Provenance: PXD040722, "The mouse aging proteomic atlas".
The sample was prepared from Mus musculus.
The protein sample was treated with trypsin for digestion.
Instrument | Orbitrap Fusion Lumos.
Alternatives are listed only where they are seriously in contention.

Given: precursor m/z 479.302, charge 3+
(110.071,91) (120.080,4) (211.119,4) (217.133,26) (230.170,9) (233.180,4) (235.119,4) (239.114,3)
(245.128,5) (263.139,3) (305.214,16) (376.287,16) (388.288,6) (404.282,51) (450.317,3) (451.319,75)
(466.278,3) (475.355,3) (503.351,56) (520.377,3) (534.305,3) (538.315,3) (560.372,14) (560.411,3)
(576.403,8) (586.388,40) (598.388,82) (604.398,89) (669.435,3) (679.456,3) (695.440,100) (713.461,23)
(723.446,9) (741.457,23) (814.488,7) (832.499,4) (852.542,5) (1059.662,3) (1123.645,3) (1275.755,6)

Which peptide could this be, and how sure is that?
[+304.2071]-VVTHPFK[+304.2071] (very high, 99%)

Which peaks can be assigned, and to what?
{"y1": 451.319, "y2": 598.388, "y3": 695.440, "y4": 832.499, "b1": 404.282, "b2": 503.351, "b3": 604.398, "b4": 741.457, "y4-H2O": 814.488, "b3-H2O": 586.388, "b4-H2O": 723.446, "a1": 376.287, "a2": 475.355, "a3": 576.403, "a4": 713.461, "int TH-CO": 211.119, "int PF-CO": 217.133, "int HP": 235.119, "int TH": 239.114, "int PF": 245.128, "immonium H": 110.071, "immonium F": 120.080, "cleaved tag": 305.214}

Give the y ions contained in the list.
y1, y2, y3 and y4.